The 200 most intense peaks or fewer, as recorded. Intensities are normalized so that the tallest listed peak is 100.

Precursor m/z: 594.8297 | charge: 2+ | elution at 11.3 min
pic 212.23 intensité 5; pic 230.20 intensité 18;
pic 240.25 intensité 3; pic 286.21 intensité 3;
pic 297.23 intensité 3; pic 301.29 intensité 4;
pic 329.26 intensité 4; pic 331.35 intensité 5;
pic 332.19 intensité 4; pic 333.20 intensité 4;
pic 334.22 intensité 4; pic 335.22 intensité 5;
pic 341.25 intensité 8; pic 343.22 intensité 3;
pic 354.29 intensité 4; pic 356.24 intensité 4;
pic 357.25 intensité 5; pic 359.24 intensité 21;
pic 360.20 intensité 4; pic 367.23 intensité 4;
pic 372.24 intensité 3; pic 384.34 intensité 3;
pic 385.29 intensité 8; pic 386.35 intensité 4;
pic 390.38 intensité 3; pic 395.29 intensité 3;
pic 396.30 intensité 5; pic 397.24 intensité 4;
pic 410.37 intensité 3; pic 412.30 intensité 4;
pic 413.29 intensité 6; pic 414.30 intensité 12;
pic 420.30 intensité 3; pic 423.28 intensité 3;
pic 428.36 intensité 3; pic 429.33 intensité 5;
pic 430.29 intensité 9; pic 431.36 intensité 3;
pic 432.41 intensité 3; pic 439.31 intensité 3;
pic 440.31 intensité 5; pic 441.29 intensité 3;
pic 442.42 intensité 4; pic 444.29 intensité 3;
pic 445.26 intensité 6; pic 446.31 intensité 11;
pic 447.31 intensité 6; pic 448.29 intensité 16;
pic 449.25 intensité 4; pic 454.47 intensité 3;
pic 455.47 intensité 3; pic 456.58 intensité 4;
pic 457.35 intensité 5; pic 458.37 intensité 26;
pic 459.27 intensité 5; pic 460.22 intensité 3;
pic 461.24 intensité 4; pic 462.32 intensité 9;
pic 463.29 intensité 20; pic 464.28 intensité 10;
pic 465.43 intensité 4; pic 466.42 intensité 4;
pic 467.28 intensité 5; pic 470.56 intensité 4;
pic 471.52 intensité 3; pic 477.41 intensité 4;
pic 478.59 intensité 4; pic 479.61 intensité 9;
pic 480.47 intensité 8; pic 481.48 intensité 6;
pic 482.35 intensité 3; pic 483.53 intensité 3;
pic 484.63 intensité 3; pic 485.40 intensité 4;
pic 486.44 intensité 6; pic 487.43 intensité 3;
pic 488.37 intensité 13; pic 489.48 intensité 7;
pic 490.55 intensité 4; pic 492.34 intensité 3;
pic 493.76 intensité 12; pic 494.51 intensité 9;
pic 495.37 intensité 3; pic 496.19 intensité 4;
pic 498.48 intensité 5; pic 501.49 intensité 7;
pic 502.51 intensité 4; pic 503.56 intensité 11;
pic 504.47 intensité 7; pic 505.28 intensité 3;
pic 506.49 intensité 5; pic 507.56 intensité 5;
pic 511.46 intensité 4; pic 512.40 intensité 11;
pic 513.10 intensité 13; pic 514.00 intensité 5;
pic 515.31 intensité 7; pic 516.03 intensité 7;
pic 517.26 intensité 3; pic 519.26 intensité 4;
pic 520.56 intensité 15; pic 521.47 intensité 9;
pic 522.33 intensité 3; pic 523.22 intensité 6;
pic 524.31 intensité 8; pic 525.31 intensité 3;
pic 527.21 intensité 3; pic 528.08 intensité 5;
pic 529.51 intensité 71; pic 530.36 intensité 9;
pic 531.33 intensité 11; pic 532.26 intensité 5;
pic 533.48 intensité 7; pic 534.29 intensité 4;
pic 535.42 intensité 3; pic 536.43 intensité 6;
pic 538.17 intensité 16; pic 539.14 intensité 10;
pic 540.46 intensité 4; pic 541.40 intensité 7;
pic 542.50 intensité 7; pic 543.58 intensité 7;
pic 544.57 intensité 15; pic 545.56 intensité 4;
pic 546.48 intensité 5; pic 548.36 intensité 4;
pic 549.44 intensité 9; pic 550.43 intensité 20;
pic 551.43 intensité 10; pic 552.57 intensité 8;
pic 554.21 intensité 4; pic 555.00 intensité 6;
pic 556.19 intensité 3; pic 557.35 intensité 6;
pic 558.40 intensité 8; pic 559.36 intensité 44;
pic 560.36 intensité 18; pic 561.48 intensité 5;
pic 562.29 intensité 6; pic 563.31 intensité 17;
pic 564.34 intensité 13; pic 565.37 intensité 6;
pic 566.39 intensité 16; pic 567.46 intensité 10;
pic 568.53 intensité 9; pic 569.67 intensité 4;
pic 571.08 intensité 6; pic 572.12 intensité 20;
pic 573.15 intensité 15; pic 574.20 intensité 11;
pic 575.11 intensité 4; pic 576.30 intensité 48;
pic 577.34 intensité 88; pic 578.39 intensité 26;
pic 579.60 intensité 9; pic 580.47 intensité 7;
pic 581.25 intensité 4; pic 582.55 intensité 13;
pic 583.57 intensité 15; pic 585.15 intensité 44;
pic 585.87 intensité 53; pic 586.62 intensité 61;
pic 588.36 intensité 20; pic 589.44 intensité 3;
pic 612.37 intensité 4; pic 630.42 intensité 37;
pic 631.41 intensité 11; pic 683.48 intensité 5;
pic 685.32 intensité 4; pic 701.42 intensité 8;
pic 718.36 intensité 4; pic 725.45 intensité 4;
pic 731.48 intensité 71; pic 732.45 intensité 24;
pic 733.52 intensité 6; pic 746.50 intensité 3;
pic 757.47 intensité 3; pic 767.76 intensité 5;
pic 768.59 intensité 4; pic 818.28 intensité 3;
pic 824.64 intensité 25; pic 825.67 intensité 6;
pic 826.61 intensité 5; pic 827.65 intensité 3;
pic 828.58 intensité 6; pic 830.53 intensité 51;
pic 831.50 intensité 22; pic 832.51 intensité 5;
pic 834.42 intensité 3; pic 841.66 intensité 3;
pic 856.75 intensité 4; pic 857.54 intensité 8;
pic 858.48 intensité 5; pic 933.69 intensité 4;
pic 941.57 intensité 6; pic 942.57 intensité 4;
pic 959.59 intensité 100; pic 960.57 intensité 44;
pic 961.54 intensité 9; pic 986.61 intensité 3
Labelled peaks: 212.23: b2-H2O, 230.20: b2, 341.25: b3-H2O, 359.24: b3, 360.20: b3 13C, 430.29: a4, 440.31: b4-H2O, 458.37: b4, 459.27: b4 13C, 488.37: y4, 529.51: b10++, 544.57: y10++, 559.36: y5, 560.36: y5 13C, 585.87: precursor-H2O++, 630.42: y6, 631.41: y6 13C, 701.42: b7, 731.48: y7, 732.45: y7 13C, 830.53: y8, 831.50: y8 13C, 857.54: b8, 858.48: b8 13C, 941.57: y9-H2O, 959.59: y9, 960.57: y9 13C, 986.61: b9
ID: TKEVTAAREAL
Assignment confidence: 99%
Close rivals: nothing close
Calculated mass: 1187.6510 Da
Error: -5.2 ppm
Explained intensity: 35%
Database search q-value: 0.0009
Protein: Pre-mRNA-processing factor 19 (PRPF19, Q9UMS4)
Residues: 121-131
Organism: Homo sapiens

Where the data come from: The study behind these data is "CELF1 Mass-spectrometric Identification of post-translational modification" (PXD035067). The sample derives from Homo sapiens. Experimental condition: strain: MCF-10A; material: cells, GFP-CELF1 immunoprecipitate gel band; genotype: overexpression of GFP-tagged wild-type CELF1; extract: chymotrypsin digest. Protease for the digest: chymotrypsin. How were the spectra acquired? On Orbitrap Fusion Lumos, using CID. The fragment scans are low resolution (about ±0.5 m/z).